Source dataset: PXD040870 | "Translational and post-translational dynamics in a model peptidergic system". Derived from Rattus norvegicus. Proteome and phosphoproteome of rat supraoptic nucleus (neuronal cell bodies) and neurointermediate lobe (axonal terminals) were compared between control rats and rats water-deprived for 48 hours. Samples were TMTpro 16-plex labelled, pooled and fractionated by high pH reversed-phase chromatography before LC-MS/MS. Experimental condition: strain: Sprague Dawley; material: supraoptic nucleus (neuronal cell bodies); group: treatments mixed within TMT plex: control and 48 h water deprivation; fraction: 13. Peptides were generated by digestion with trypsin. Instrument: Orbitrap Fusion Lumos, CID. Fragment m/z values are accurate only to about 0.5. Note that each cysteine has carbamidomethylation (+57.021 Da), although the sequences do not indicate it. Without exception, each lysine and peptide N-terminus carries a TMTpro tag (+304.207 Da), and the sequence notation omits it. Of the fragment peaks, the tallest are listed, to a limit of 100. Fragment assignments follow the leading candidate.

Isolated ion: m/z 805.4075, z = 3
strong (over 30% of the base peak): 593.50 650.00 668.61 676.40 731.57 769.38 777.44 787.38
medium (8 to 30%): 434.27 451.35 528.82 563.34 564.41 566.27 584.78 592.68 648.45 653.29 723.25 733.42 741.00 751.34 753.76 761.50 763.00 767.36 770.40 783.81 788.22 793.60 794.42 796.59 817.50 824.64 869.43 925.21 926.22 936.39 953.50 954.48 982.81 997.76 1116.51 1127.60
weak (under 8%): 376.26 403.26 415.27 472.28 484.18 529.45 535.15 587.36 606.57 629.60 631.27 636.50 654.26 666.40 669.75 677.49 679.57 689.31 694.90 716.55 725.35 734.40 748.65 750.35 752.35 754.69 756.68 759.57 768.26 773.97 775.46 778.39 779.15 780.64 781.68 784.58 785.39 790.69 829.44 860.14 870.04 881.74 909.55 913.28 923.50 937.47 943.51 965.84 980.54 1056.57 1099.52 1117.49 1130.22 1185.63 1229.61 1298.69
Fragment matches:
| m/z | ion |
|---|---|
| 403.26 | y3 +NNR |
| 566.27 | y4 +Y |
| 653.29 | y5 +S |
| 767.36 | y6 +N |
| 953.50 | y7 +W |
| 1116.51 | y8 +Y |
| 1229.61 | y9 +L |
| 793.60 | y12^2+ +NIE |
| 376.26 | b1 +A |
| 587.36 | b3 +PN |
| 829.44 | b5 +LE |
| 943.51 | b6 +N |
| 1056.57 | b7 +I |
| 1185.63 | b8 +E |
| 593.50 | b8^2+ |
| 1298.69 | b9 +L |
| 650.00 | b9^2+ |
| 731.57 | b10^2+ +Y |
| 824.64 | b11^2+ +W |
| 925.21 | b13^2+ +NS |
| 936.39 | y7-NH3 |
| 997.76 | b14-H2O^2+ |
| 654.26 | y5 iso1 |
| 768.26 | y6 iso1 |
| 937.47 | y7-NH3 iso1 |
| 954.48 | y7 iso1 |
| 1117.49 | y8 iso1 |
Best candidate: APNLENIELYWNSYNNR
Posterior probability: 90%
Chemical formula: C102[13C]7H161N27[15N]2O33; Theoretical neutral mass: 2413.1987 Da; Mass error: +0.8 ppm; Explained intensity: 30%; Source protein: Protein NDRG2 (Ndrg2, Q8VBU2); Residues: 224-240; Protein's organism: Rattus norvegicus; Neutral mass: 2413.201 Da; Order not shown by the fragments: P2-N3, L4-E5, N15-R17